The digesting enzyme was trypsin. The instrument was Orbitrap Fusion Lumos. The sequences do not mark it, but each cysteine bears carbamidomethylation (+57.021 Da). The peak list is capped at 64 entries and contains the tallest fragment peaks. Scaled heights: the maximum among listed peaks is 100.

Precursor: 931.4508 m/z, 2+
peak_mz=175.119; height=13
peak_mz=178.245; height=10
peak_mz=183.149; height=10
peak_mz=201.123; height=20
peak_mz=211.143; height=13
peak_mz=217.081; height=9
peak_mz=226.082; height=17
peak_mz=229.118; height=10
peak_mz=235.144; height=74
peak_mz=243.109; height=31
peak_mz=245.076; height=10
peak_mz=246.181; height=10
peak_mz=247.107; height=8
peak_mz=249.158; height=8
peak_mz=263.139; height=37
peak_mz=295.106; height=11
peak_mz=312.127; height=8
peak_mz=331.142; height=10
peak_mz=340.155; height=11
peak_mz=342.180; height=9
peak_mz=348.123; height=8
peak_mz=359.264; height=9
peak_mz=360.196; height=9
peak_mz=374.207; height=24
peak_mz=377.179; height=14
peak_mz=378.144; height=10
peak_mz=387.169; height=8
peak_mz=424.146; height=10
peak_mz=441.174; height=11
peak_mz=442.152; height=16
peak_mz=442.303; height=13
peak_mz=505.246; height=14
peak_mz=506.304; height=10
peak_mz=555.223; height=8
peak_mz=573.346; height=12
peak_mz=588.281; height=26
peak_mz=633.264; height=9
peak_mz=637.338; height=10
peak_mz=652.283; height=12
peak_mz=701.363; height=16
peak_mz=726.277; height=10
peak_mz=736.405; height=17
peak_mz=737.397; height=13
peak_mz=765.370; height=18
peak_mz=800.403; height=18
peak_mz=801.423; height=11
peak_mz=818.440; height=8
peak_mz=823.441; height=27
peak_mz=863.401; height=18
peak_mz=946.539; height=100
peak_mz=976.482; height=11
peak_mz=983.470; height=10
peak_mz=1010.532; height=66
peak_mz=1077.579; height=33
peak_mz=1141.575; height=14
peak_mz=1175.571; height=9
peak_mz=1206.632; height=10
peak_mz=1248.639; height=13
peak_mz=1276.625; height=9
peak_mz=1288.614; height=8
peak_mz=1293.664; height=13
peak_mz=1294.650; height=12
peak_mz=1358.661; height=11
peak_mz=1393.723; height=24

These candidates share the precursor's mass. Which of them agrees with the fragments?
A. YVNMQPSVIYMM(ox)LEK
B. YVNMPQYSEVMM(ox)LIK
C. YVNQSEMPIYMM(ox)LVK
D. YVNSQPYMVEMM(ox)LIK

YVNQSEMPIYMM(ox)LVK, choice C. Matched b and y ions stand at 2 for A, 2 for B, 10 for C and 2 for D.

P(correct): 0.90
Other possibilities: YVNQSEMPIYM(ox)MLVK (0.05)
Identified fragments for the leading candidate:
* 946.539 = y8-CH4SO
* 235.144 = a2
* 1010.532 = y8
* 263.139 = b2
* 1077.579 = y9-CH4SO
* 374.207 = internal PIY
* 765.370 = internal PIYMM(ox)L
* 800.403 = y6
* 736.405 = y6-CH4SO
* 505.246 = b4
* 377.179 = b3
* 1141.575 = y9
* 1293.664 = y11-CH4SO
* 442.303 = y4-CH4SO
* 652.283 = internal PIYMM(ox)
* 246.181 = y2
* 506.304 = y4
* 637.338 = y5
* 359.264 = y3
* 360.196 = internal M(ox)LV
* 348.123 = internal SEM